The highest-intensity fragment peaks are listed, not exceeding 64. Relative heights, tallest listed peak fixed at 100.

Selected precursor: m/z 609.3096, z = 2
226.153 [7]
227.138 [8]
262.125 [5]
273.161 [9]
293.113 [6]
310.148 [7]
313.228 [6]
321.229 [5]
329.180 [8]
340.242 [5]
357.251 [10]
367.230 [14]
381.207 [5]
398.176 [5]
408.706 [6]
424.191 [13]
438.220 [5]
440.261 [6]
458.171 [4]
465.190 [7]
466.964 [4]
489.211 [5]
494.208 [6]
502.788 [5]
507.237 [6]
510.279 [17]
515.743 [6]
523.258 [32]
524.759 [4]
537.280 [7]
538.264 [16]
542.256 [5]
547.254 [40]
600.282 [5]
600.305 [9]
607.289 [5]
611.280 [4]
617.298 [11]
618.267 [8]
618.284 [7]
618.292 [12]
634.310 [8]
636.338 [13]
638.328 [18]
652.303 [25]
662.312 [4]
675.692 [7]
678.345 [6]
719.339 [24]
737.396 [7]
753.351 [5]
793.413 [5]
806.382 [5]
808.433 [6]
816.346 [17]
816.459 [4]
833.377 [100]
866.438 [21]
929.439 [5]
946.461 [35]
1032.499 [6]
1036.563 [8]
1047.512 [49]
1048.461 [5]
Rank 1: GITINTAHVEY, 0.99
Modified residues: none; Monoisotopic mass: 1216.6088 Da; Intensity explained: 45%; Cleavages seen: 7 of 10; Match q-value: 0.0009; Protein match: Elongation factor Tu (tufA, Q99QM0); Location: 60-70; Organism: Caulobacter vibrioides; Observed mass: 1216.605 Da; Termini: one end was not made by the enzyme; Order taken from the database: G1-I2, V9-Y11
Peak annotations:
- 293.113: y2-18
- 367.230: b4-18
- 515.743: y9-17^2
- 547.254: y4
- 600.282: y5-18
- 600.305: precursor-18^2
- 618.292: y5
- 719.339: y6
- 808.433: b8
- 816.346: y7-17
- 833.377: y7
- 929.439: y8-17
- 946.461: y8
- 1047.512: y9

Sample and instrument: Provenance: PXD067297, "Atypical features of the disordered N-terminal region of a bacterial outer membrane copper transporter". The sample originates from Caulobacter vibrioides NA1000. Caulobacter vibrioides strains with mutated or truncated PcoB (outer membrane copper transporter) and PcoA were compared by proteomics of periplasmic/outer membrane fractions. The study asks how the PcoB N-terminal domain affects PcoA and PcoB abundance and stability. Conditions of this sample: strain: NA1000; medium: PYE. Digest: trypsin. Data acquired on timsTOF Pro.